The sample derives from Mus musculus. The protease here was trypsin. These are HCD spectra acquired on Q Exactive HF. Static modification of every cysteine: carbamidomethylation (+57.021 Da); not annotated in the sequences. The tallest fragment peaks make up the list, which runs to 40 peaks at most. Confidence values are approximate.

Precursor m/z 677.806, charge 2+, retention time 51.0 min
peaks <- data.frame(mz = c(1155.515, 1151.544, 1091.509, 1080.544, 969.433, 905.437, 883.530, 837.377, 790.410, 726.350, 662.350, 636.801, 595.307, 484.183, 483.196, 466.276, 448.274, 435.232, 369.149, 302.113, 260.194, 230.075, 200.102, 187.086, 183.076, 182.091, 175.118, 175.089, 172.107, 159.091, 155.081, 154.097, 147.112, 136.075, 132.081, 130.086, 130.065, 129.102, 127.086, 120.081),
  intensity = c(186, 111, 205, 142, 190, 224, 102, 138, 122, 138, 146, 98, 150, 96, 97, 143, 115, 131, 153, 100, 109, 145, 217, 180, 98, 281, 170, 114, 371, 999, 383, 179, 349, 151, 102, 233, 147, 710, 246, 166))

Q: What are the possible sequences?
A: QAWDQMM(+15.99)STLK
Estimated probability: 0.95

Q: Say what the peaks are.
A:
147.11,y1
260.19,y2
448.27,y4
595.31,y5
726.35,y6
969.43,y8
1155.52,y9
200.10,b2
129.10,y1-H2O
130.09,y1-NH3
662.35,y6-CH4SO
790.41,y7-CH4SO
837.38,y7-NH3
905.44,y8-CH4SO
1091.51,y9-CH4SO
182.09,b2-H2O
183.08,b2-NH3
483.20,b4-H2O
484.18,b4-NH3
172.11,a2
302.11,internal-WD
159.09,Imm-W